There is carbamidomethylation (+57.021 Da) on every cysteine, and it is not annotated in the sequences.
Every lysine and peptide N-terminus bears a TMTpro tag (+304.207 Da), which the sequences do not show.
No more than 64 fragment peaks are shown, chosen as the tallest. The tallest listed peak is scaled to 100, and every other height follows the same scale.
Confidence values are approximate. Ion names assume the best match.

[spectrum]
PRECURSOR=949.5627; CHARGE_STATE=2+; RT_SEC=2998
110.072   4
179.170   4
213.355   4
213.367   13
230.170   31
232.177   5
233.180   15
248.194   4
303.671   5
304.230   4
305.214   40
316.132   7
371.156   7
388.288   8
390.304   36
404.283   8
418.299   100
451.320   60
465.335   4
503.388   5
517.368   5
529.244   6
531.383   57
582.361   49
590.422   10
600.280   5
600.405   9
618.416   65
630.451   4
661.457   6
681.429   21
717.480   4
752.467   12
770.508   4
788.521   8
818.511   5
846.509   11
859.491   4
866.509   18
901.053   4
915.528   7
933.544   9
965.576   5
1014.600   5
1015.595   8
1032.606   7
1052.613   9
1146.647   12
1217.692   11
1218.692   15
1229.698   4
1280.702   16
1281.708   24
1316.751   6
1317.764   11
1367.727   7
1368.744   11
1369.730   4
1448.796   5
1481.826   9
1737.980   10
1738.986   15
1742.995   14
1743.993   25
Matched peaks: 305.214 tag ion; 316.132 internal SPM; 390.304 a1; 418.299 b1; 451.320 y1; 503.388 a2; 529.244 internal PMSVN; 531.383 b2; 582.361 y2; 590.422 a3; 600.280 internal PMSVNA; 600.405 b3-H2O; 618.416 b3; 681.429 y3; 752.467 y4; 818.511 a5; 846.509 b5; 866.509 y5; 915.528 b6-H2O; 933.544 b6; 965.576 y6; 1014.600 b7-H2O; 1032.606 b7; 1052.613 y7; 1146.647 b8; 1217.692 b9; 1218.692 b9 isotope; 1280.702 y9; 1281.708 y9 isotope; 1316.751 b10; 1367.727 y10
Best candidate: LLSPMSVNAVMK (firm)
Mods: only the fixed ones
Formula: C72[13C]14H150N16[15N]4O22S2
Calculated monoisotopic mass: 1897.1026 Da
Matched intensity: 71%
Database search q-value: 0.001
Organism: Homo sapiens
Observed mass: 1897.111 Da
Cleavage: one end was not made by the enzyme

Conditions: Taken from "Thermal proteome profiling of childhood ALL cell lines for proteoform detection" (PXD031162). Sample origin: Homo sapiens. The sample: material: cells; health: childhood B cell precursor acute lymphoblastic leukemia; extract: soluble protein after heat treatment; fraction: 56. Proteins were digested with trypsin. The spectra come from Q Exactive HF, and fragmentation was by HCD.